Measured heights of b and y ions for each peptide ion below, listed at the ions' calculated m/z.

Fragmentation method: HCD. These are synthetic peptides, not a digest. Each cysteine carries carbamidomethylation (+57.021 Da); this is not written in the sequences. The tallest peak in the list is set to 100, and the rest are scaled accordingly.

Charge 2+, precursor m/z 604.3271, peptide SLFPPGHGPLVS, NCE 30
pic 106.0499 / 12 <y1>
pic 201.1234 / 10 <b2>
pic 205.1183 / 15 <y2>
pic 348.1918 / 6 <b3>
pic 382.2085 / 3 <y8²⁺>
pic 397.2032 / 8 <b8²⁺>
pic 415.2551 / 5 <y4>
pic 430.7349 / 3 <y9²⁺>
pic 445.2445 / 24 <b4>
pic 445.7296 / 7 <b9²⁺>
pic 472.2766 / 12 <y5>
pic 502.2716 / 50 <b10²⁺>
pic 542.2973 / 3 <b5>
pic 551.8058 / 18 <b11²⁺>
pic 609.3355 / 9 <y6>
pic 666.3569 / 8 <y7>
pic 736.3777 / 9 <b7>
pic 763.4097 / 100 <y8>
pic 793.3992 / 5 <b8>
pic 860.4625 / 8 <y9>
pic 1003.5359 / 20 <b10>

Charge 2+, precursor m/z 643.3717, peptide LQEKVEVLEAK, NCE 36
pic 147.1128 / 58 <y1>
pic 218.1499 / 100 <y2>
pic 242.1499 / 74 <b2>
pic 347.1925 / 27 <y3>
pic 371.1925 / 19 <b3>
pic 413.7371 / 2 <b7²⁺>
pic 458.2791 / 3 <y8²⁺>
pic 460.2766 / 37 <y4>
pic 499.2875 / 6 <b4>
pic 522.8004 / 3 <y9²⁺>
pic 559.3450 / 23 <y5>
pic 570.3190 / 7 <b10²⁺>
pic 586.8297 / 3 <y10²⁺>
pic 598.3559 / 13 <b5>
pic 688.3876 / 45 <y6>
pic 727.3985 / 20 <b6>
pic 787.4560 / 51 <y7>
pic 826.4669 / 22 <b7>
pic 915.5510 / 32 <y8>
pic 939.5510 / 9 <b8>
pic 1044.5935 / 46 <y9>
pic 1068.5935 / 2 <b9>

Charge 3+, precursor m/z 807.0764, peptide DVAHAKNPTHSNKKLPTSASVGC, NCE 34
pic 179.0485 / 100 <y1>
pic 215.1026 / 21 <b2>
pic 236.0699 / 96 <y2>
pic 286.1397 / 9 <b3>
pic 335.1384 / 14 <y3>
pic 422.1704 / 4 <y4>
pic 423.1987 / 37 <b4>
pic 467.7407 / 3 <b9²⁺>
pic 494.2358 / 26 <b5>
pic 536.2701 / 6 <b10²⁺>
pic 579.7861 / 3 <b11²⁺>
pic 622.3307 / 10 <b6>
pic 636.8076 / 2 <b12²⁺>
pic 700.8551 / 7 <b13²⁺>
pic 736.3737 / 13 <b7>
pic 764.9026 / 7 <b14²⁺>
pic 778.3400 / 7 <y8>
pic 821.4446 / 13 <b15²⁺>
pic 833.4265 / 3 <b8>
pic 964.0109 / 3 <b18²⁺>
pic 999.5294 / 7 <b19²⁺>
pic 1043.0454 / 4 <b20²⁺>
pic 1071.5330 / 3 <b10>
pic 1121.0903 / 3 <b22²⁺>

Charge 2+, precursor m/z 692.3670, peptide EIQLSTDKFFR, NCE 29
pic 175.1190 / 10 <y1>
pic 243.1339 / 11 <b2>
pic 322.1874 / 8 <y2>
pic 371.1925 / 40 <b3>
pic 407.2163 / 1 <y6²⁺>
pic 450.7323 / 7 <y7²⁺>
pic 469.2558 / 11 <y3>
pic 484.2766 / 7 <b4>
pic 507.2744 / 11 <y8²⁺>
pic 571.3086 / 40 <b5>
pic 597.3508 / 25 <y4>
pic 627.8457 / 13 <y10²⁺>
pic 712.3777 / 13 <y5>
pic 813.4254 / 30 <y6>
pic 900.4574 / 100 <y7>
pic 1013.5414 / 63 <y8>
pic 1141.6000 / 30 <y9>
pic 1209.6150 / 2 <b10>

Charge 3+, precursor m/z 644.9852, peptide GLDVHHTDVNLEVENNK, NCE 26
pic 147.1128 / 7 <y1>
pic 171.1128 / 10 <b2>
pic 261.1557 / 3 <y2>
pic 286.1397 / 13 <b3>
pic 302.1585 / 3 <y5²⁺>
pic 375.1987 / 10 <y3>
pic 423.2218 / 4 <y7²⁺>
pic 438.2039 / 29 <b8²⁺>
pic 487.7382 / 17 <b9²⁺>
pic 504.2412 / 26 <y4>
pic 522.2671 / 4 <b5>
pic 544.7596 / 100 <b10²⁺>
pic 601.3016 / 46 <b11²⁺>
pic 603.3097 / 66 <y5>
pic 637.8148 / 2 <y11²⁺>
pic 659.3260 / 9 <b6>
pic 665.8229 / 40 <b12²⁺>
pic 706.3442 / 9 <y12²⁺>
pic 715.3572 / 13 <b13²⁺>
pic 732.3522 / 72 <y6>
pic 760.3737 / 3 <b7>
pic 774.8737 / 12 <y13²⁺>
pic 779.8784 / 3 <b14²⁺>
pic 824.4079 / 8 <y14²⁺>
pic 836.8999 / 4 <b15²⁺>
pic 845.4363 / 33 <y7>
pic 875.4006 / 15 <b8>
pic 881.9214 / 24 <y15²⁺>
pic 959.4792 / 19 <y8>
pic 974.4690 / 14 <b9>
pic 1088.5120 / 15 <b10>

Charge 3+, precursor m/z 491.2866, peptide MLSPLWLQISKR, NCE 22
pic 245.1318 / 15 <b2>
pic 332.1638 / 4 <b3>
pic 465.7796 / 2 <y7²⁺>
pic 503.3300 / 1 <y4>
pic 522.3217 / 1 <y8²⁺>
pic 570.8480 / 24 <y9²⁺>
pic 614.3641 / 100 <y10²⁺>
pic 631.3886 / 2 <y5>
pic 670.9061 / 30 <y11²⁺>
pic 744.4727 / 2 <y6>